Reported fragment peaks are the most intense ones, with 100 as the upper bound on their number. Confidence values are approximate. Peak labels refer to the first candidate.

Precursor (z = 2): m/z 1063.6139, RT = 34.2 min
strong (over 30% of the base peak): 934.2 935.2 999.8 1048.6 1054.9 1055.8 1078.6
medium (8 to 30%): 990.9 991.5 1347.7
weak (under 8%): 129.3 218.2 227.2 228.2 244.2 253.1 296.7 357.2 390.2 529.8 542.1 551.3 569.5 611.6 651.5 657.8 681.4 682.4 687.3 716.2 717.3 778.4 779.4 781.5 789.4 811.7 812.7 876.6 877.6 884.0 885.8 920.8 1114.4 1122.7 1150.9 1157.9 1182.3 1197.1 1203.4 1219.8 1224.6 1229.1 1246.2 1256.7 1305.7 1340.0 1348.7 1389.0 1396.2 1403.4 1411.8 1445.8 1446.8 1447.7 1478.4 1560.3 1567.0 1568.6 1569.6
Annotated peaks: y5 at 569.5, y7 at 779.4, y9 at 1048.6, y13 at 1445.8, b2 at 227.2, b6 at 681.4, b10 at 1078.6, b12 at 1347.7, b16++ at 876.6, b17++ at 934.2, b18++ at 990.9, precursor-H2O++ at 1054.9, y13 isotope at 1446.8
Top candidate: ILVQARPGQDIRPIGHDIK, almost certain
Modifications: none; Chemical formula: C94H160N30O26; Calculated monoisotopic mass: 2125.2120 Da; Mass error: +0.6 ppm; Matched intensity: 56%; Cleavages seen: 8 of 18; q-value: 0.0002; Source protein: Gephyrin (Gphn, Q8BUV3); Protein positions: 480-498; Species: Mus musculus; Residues the ladder does not order: V3-R6, P7-D10, I11-R12, P13-I14, G15-H16

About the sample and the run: The sample derives from Mus musculus. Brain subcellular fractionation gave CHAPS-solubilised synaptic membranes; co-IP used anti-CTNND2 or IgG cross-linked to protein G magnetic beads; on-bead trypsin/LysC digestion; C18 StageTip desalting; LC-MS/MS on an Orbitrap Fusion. Recorded for this sample: strain: Swiss; material: brain synaptic membrane fraction; time: postnatal day 15. The protein sample was treated with trypsin for digestion. Instrument: Orbitrap Fusion, HCD. Fragments were measured at unit resolution, so match them within 0.5 m/z.